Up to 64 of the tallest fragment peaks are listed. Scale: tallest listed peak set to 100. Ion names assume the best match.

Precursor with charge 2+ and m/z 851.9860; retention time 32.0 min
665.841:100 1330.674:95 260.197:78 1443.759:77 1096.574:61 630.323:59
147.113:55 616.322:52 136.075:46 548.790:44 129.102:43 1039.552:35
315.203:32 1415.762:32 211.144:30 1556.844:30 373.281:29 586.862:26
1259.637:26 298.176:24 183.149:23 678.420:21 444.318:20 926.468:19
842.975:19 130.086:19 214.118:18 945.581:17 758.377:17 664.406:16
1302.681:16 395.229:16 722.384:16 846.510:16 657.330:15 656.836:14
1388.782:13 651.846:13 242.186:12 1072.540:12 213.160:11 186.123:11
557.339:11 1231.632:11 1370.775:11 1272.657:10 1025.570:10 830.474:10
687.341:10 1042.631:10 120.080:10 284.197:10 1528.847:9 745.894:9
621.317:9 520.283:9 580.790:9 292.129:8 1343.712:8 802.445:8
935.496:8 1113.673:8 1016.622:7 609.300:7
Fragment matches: 147.113 y1 +K | 260.197 y2 +L | 373.281 y3 +I | 444.318 y4 +A | 664.406 y6 +GY | 945.581 y9 +PAL | 1016.622 y10 +A | 586.862 y11++ +R | 1388.782 y13 +TD | 802.445 y15++ +NT | 214.118 b2 +VN | 687.341 b6 | 758.377 b7 +A | 926.468 b9 +PA | 1039.552 b10 +L | 520.283 b10++ | 1096.574 b11 +G | 548.790 b11++ | 1259.637 b12 +Y | 630.323 b12++ | 1330.674 b13 +A | 665.841 b13++ | 1443.759 b14 +I | 722.384 b14++ | 1556.844 b15 +L | 129.102 y1-H2O | 130.086 y1-NH3 | 242.186 y2-H2O | 1370.775 y13-H2O | 621.317 b12-H2O++ | 656.836 b13-H2O++ | 657.330 b13-NH3++ | 186.123 a2 | 1302.681 a13 | 1415.762 a14 | 1528.847 a15 | 842.975 precursor-H2O++ | 292.129 internal GYA | 136.075 imm(Y)
First choice: VNTTDRAPALGYAILK
How sure: 90%
Monoisotopic mass: 1701.9414 Da
Mass error: +9.4 ppm
Cleavages seen: 13 of 15
Protein match: Uncharacterized protein (Amuc_1656, B2UM31)
Species: Akkermansia muciniphila
Precursor neutral mass: 1701.957 Da
Order not shown by the fragments: T4-D5, P8-A9

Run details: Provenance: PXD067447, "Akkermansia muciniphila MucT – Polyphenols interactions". Sample organism: Akkermansia muciniphila ATCC BAA-835. The sample: strain: MucT (ATCC BAA-835); material: cells; medium: basal medium; treatment: vehicle control; time: 21 h. Cleavage enzyme: trypsin. The instrument in this experiment was Orbitrap Exploris 480; ions were fragmented by HCD.